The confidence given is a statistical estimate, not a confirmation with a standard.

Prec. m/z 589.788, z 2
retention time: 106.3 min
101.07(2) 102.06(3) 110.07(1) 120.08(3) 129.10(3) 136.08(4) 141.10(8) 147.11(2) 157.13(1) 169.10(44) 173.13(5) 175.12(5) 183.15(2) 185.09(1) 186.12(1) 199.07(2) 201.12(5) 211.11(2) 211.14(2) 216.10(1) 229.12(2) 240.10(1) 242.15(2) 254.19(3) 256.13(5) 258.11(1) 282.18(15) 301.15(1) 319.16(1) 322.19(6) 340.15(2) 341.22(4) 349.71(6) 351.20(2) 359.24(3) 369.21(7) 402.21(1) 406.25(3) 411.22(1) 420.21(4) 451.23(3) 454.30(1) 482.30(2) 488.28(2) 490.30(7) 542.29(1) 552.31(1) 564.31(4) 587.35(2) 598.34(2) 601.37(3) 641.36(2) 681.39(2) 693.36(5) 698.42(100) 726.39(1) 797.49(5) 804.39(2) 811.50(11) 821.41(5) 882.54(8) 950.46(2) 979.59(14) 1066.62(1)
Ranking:
  [Formyl]-LSEQELEFR (35%)
Observed mass: 1177.561 Da
Explained peaks:
  101.07 Q immonium
  102.06 E immonium
  120.08 F immonium
  175.12 y_1
  201.12 a_2
  211.11 b_2-H2O
  229.12 b_2
  322.19 y_2
  340.15 b_3-H2O
  402.21 y_6-H2O^2
  451.23 y_3
  564.31 y_4
  693.36 y_5
  804.39 y_6-NH3
  821.41 y_6
  950.46 y_7

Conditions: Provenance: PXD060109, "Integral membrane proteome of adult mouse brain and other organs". Sample origin: Mus musculus. Protease for the digest: trypsin.